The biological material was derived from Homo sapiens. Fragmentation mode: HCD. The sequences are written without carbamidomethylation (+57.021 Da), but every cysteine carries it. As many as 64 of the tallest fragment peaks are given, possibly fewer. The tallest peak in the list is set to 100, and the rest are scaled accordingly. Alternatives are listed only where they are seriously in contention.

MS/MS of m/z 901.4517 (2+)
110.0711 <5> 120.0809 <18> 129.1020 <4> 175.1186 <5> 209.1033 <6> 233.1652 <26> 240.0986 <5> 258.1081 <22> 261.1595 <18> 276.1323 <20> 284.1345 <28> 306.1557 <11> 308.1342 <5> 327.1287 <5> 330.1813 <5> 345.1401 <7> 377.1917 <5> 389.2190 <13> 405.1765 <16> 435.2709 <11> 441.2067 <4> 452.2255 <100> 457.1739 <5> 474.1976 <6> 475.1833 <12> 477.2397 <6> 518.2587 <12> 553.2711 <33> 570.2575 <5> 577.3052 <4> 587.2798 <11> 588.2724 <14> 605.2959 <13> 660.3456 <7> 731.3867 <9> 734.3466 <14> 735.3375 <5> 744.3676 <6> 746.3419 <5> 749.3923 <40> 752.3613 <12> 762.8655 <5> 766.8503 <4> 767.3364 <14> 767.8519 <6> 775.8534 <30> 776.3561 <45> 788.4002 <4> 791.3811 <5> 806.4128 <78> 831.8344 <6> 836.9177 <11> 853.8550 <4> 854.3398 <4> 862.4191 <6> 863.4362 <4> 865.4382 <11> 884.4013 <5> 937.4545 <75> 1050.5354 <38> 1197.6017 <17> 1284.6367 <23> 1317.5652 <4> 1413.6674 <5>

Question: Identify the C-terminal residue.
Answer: G, that is, glycine.

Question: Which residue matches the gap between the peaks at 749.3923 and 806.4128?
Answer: Gap of 57.0205 observed, consistent with residue mass 57.0215 for glycine (G).

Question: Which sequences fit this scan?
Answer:
1) IFQESFIMGPVTPAHAG, very strong

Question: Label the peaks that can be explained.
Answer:
284.1345 y3
452.2255 y5
553.2711 y6
749.3923 y8
806.4128 y9
937.4545 y10
1050.5354 y11
1197.6017 y12
1284.6367 y13
1413.6674 y14
261.1595 b2
389.2190 b3
518.2587 b4
605.2959 b5
752.3613 b6
865.4382 b7
731.3867 y8-H2O
788.4002 y9-H2O
762.8655 y15-NH3 2+
587.2798 b5-H2O
588.2724 b5-NH3
734.3466 b6-H2O
735.3375 b6-NH3
233.1652 a2
209.1033 internal AH
240.0986 internal QE-H2O
258.1081 internal QE
276.1323 internal FQ
306.1557 internal PAH
327.1287 internal QES-H2O
345.1401 internal QES
377.1917 internal PAHA
405.1765 internal FQE
110.0711 Imm-H
120.0809 Imm-F